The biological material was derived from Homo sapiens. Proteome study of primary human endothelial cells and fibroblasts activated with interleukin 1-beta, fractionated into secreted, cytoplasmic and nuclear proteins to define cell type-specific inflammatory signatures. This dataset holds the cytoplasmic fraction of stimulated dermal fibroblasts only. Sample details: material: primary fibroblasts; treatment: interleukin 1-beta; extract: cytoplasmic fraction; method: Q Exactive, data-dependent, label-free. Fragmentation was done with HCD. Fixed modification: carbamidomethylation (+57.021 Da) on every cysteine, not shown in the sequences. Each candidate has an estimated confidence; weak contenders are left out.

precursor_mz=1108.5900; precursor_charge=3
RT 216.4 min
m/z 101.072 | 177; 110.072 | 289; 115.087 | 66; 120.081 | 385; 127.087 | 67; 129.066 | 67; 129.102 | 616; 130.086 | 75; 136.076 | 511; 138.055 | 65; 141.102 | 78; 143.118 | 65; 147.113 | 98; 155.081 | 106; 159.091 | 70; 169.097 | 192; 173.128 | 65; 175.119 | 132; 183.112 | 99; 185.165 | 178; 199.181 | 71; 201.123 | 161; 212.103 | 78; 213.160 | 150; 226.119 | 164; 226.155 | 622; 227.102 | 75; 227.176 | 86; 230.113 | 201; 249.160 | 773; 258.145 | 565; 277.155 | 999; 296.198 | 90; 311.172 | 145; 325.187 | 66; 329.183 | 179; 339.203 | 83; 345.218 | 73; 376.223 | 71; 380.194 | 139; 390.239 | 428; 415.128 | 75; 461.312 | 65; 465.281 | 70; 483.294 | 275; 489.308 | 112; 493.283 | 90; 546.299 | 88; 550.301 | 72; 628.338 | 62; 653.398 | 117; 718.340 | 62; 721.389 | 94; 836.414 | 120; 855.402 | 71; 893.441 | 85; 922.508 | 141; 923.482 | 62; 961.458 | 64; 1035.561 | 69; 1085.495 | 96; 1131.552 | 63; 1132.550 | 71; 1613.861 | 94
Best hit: YIIVTQVGPGPQILDDPCAHLLGPDGLPKPAA isolated at M+1
Certainty: 90%
PTMs: only the fixed ones; Formula: C151H240N38O44S; Intensity explained: 69%; Bonds covered: 8 of 31; Taxon: Homo sapiens; Measured neutral mass: 3322.748 Da (M+1 peak); Order not fixed by the main ion series: Y1-I2, T5-D16, P17-L22, G23-D25, G26-L27, P28-K29, P30-A32
Peak identities:
258.145	y3
483.294	y5
653.398	y7
922.508	y10
1613.861	y16
277.155	b2
390.239	b3
489.308	b4
249.160	a2
461.312	a4
127.087	internal GP-CO
141.102	internal PA-CO
155.081	internal GP
169.097	internal PA
173.128	internal VT-CO
183.112	internal VT-H2O
185.165	internal IV-CO
199.181	internal II-CO
201.123	internal VT
212.103	internal GPG
213.160	internal IV
226.119	internal PQ
226.155	internal PK
227.176	internal II
230.113	internal TQ
311.172	internal VGPG
329.183	internal VTQ
339.203	internal PQI
380.194	internal PGPQ
101.072	immonium Q
110.072	immonium H
136.076	immonium Y